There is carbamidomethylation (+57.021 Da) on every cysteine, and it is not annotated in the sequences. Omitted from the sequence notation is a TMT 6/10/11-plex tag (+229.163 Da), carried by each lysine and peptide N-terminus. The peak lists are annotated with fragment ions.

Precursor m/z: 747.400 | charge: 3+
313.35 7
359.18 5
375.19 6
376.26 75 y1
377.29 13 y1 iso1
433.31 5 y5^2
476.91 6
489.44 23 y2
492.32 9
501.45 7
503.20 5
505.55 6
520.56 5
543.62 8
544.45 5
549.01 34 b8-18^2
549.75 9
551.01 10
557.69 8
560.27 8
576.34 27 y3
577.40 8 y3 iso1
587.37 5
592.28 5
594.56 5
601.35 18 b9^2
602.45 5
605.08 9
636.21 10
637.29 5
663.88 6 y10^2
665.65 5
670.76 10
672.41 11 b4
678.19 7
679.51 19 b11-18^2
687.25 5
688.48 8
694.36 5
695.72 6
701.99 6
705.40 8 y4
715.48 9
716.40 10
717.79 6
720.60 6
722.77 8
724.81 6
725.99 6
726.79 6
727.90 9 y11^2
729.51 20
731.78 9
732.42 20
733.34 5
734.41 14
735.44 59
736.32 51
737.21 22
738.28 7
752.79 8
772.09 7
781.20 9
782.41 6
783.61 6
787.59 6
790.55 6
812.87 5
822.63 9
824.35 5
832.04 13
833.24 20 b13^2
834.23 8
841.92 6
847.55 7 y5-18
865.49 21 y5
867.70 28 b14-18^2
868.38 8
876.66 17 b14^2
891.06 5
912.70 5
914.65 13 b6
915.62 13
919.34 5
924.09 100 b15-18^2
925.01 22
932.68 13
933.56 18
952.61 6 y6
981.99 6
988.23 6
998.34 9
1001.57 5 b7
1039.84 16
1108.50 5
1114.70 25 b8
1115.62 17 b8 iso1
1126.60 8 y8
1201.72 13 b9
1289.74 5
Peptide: SLLENQSLSSSCESLK, probability 99%
Molecular formula: C88[13C]8H164N22[15N]2O34S | Theoretical neutral mass: 2239.1772 Da | Intensity explained: 43% | Source protein: Golgin subfamily B member 1 (GOLGB1, Q14789) | Location: 1558-1573 | Order taken from the database: S1-E4

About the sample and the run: The sample analysed here came from Homo sapiens. Digested with trypsin. These are CID spectra acquired on Orbitrap Fusion. MS2 resolution: low (0.5 m/z tolerance).